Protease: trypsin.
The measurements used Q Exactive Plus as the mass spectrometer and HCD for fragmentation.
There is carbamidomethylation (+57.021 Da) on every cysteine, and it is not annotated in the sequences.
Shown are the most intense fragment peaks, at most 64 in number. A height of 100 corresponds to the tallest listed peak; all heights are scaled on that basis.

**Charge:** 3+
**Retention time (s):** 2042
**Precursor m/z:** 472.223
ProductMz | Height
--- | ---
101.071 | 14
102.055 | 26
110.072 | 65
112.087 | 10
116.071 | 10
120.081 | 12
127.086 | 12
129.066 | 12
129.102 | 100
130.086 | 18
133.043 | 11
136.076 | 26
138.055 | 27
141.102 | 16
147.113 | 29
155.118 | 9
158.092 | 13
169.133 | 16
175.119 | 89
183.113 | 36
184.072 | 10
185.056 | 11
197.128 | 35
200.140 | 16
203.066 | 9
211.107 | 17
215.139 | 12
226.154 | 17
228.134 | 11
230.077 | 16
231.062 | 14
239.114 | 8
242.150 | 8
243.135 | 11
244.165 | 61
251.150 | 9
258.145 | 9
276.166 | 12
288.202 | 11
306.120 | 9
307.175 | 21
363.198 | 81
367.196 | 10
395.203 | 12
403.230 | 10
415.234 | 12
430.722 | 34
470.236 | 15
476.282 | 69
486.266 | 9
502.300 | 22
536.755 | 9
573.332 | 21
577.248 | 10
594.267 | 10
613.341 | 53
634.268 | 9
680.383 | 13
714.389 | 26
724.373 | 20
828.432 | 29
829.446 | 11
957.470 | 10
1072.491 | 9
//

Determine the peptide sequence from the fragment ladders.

The precursor ion at m/z 472.223 carries charge 3+, so its neutral mass is 1413.647 Da.

The y ions, taken from the C-terminus, build up from water plus a proton (19.018):
y1 175.119: +156.101 = R
y2 276.166: +101.047 = T
y3 363.198: +87.032 = S
y4 476.282: +113.084 = L/I
y5 613.341: +137.059 = H
y6 714.389: +101.048 = T
y7 828.432: +114.043 = N
y8 957.470: +129.038 = E
y9 1072.491: +115.021 = D
Remainder from the last y ion to MH+: 342.16 = a gap, perhaps R + W

Putting the steps together: {342.16}DENTHLSTR. This is not a full sequence. Each L may be isoleucine.

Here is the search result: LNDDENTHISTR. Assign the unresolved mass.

- LND: calculated 342.154, observed 342.16
Its calculated mass is 1413.648 Da, and the precursor gives 1413.647.

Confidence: 99%
Assigned peaks: {"imm E": 102.055, "imm H": 110.072, "imm R-NH3": 112.087, "y1-NH3": 158.092, "y1": 175.119, "a2": 200.140, "b2-NH3": 211.107, "b2": 228.134, "y2": 276.166, "y5 2+": 307.175, "y3": 363.198, "y8-H2O 2+": 470.236, "y4": 476.282, "y9 2+": 536.755, "y10 2+": 594.267, "y5": 613.341, "y6": 714.389, "y7": 828.432, "y8": 957.470, "y9": 1072.491}